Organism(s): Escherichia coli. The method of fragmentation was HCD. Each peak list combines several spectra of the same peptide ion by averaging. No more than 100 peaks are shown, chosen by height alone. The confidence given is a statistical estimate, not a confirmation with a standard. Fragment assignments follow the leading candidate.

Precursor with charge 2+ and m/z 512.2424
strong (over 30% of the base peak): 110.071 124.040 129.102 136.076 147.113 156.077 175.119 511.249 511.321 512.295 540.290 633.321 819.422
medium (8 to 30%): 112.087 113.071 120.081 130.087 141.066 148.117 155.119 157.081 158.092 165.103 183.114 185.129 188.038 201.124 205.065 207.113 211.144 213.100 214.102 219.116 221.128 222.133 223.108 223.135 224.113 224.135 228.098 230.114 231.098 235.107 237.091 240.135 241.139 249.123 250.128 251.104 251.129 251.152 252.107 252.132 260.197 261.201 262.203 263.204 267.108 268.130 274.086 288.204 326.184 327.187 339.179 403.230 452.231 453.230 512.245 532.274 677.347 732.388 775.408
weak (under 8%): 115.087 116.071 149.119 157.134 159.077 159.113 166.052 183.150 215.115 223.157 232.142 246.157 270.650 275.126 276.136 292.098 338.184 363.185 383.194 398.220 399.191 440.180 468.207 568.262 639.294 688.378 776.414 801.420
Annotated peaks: 112.087 -> immonium R-NH3; 141.066 -> b2-CH4SO; 158.092 -> y1-NH3; 175.119 -> y1; 205.065 -> b2; 228.098 -> b3-CH4SO; 274.086 -> b3-H2O; 292.098 -> b3; 403.230 -> y3; 512.245 -> parent²⁺; 532.274 -> y4; 633.321 -> y5; 732.388 -> y6; 819.422 -> y7
Top hit: GM(ox)SVTEVER
Conf.: secure, 99%
Theoretical neutral mass: 1022.4703 Da | Intensity explained: 21% | Taxon: Escherichia coli